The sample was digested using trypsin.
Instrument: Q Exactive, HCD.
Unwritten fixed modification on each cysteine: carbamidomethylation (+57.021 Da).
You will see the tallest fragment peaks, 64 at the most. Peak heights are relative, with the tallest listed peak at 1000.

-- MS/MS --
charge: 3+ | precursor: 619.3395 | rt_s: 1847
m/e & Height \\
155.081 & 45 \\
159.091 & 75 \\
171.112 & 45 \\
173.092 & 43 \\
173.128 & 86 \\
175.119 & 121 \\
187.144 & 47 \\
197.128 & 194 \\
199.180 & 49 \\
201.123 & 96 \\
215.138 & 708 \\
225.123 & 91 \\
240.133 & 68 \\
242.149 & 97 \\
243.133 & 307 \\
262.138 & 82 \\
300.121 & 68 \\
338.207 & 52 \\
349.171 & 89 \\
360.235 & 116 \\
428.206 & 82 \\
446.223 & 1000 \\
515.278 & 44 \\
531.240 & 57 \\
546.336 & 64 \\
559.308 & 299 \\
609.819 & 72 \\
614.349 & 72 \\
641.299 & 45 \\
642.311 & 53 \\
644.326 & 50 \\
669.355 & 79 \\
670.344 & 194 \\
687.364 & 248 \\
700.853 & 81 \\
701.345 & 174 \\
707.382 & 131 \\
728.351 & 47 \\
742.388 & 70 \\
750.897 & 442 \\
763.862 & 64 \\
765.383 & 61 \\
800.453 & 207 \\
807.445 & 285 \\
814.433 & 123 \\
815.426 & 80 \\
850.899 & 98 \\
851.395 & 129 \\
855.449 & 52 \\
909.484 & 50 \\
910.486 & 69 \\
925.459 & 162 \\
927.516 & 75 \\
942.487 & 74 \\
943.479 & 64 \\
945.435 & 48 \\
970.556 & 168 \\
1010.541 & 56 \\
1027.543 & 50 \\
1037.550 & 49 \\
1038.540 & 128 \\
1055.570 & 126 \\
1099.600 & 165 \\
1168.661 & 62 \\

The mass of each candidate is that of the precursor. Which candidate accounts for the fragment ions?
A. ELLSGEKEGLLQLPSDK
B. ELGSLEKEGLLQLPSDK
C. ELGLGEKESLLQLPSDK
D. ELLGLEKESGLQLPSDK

A, which is ELLSGEKEGLLQLPSDK. Match counts for b and y ions: 15 for A, 13 for B, 10 for C and 10 for D.

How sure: 99%
Assignments: y(2) at 262.138, y(3) at 349.171, y(4) at 446.223, y(5) at 559.308, y(6) at 687.364, y(7) at 800.453, y(9) at 970.556, y(10) at 1099.600, y(11)^2 at 614.349, y(13)^2 at 707.382, y(14)^2 at 750.897, y(15)^2 at 807.445, b(2) at 243.133, b(9) at 943.479, b(16)^2 at 855.449, y(6)-H2O at 669.355, y(6)-NH3 at 670.344, y(14)-NH3^2 at 742.388, b(2)-H2O at 225.123, b(3)-H2O at 338.207, b(9)-H2O at 925.459, b(10)-H2O at 1038.540, a(2) at 215.138, int GL at 171.112, int LS-CO at 173.128, int LS at 201.123, int LQ at 242.149, int PSD at 300.121